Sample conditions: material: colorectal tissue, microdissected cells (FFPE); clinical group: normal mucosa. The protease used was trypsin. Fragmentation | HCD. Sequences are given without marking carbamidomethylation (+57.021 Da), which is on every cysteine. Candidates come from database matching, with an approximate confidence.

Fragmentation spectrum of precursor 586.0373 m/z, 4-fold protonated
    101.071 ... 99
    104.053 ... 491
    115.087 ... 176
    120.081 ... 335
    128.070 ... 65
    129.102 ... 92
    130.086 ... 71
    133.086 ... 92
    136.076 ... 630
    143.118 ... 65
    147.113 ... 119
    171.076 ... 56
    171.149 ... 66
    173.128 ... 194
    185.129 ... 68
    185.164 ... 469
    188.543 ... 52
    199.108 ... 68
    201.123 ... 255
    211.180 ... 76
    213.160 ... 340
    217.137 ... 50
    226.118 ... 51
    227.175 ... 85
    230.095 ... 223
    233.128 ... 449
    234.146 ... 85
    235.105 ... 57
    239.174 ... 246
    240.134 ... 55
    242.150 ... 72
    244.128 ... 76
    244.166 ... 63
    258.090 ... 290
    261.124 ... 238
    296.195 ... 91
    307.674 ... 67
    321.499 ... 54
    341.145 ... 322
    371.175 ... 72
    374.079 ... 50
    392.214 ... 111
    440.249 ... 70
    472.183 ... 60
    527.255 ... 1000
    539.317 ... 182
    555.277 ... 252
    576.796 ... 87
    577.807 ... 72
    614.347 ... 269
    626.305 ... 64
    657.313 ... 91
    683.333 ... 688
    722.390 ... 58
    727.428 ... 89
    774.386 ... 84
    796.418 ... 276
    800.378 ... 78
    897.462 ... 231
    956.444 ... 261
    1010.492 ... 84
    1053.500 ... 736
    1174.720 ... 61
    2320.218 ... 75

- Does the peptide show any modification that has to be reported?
  The answer is no.

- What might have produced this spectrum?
  IVTVGSPAGDMPYPCLGAYGTSK
Chance of being right: 99%

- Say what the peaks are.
  104.053 (Imm-M) | 129.102 (y1-H2O) | 130.086 (y1-NH3) | 136.076 (Imm-Y) | 147.113 (y1) | 173.128 (internal VT-CO) | 185.164 (a2) | 201.123 (internal VT) | 213.160 (b2) | 226.118 (internal PAG) | 230.095 (internal PC-CO) | 233.128 (internal PY-CO) | 234.146 (y2) | 235.105 (internal AY) | 242.150 (internal LGA) | 244.128 (internal VGS) | 258.090 (internal PC) | 261.124 (internal PY) | 296.195 (b3-H2O) | 341.145 (internal PAGD) | 371.175 (internal PCL) | 392.214 (y4) | 472.183 (internal PAGDM) | 527.255 (y10 2+) | 539.317 (b6-H2O) | 555.277 (y5) | 657.313 (y12 2+) | 683.333 (y7) | 796.418 (y8) | 897.462 (b10) | 956.444 (y9) | 1010.492 (b11-H2O) | 1053.500 (y10)